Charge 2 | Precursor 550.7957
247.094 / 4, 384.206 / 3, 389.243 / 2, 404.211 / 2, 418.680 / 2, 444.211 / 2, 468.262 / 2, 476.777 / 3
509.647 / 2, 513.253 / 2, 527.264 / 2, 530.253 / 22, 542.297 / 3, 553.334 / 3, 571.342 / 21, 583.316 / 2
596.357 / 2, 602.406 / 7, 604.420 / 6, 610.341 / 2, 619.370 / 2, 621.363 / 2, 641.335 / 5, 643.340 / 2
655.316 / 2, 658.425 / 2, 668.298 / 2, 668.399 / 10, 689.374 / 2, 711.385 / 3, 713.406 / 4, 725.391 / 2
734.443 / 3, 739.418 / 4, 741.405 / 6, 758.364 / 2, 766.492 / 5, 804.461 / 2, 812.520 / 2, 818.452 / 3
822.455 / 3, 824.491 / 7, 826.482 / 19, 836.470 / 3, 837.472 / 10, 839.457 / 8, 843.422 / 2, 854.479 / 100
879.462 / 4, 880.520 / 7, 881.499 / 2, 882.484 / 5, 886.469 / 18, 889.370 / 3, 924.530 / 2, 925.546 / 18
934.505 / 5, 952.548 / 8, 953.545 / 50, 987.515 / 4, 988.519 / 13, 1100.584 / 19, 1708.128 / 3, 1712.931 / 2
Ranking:
1) ITKDLPWVE, probability 90%
Mods: none | Chemical formula: C52H81N11O15 | Monoisotopic mass: 1099.5914 Da | Error: -13.2 ppm | Intensity explained: 59% | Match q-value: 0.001 | From protein: Probable rRNA-processing protein EBP2 homolog (C18A3.3, Q09958) | Neutral mass: 1099.577 Da | Order taken from the database: none
Annotation: b8-H2O 2+ (468.262) | y4 (530.253) | precursor-NH3 2+ (542.297) | b5-H2O (553.334) | b5 (571.342) | y5 (643.340) | b6 (668.399) | y6 (758.364) | a7 (826.482) | b7-H2O (836.470) | b7 (854.479) | y7 (886.469) | a8 (925.546) | b8 (953.545) | y8 (987.515)

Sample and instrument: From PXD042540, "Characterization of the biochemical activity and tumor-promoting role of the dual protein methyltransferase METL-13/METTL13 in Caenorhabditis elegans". Species of origin: Caenorhabditis elegans. Proteolysis: Glu-C.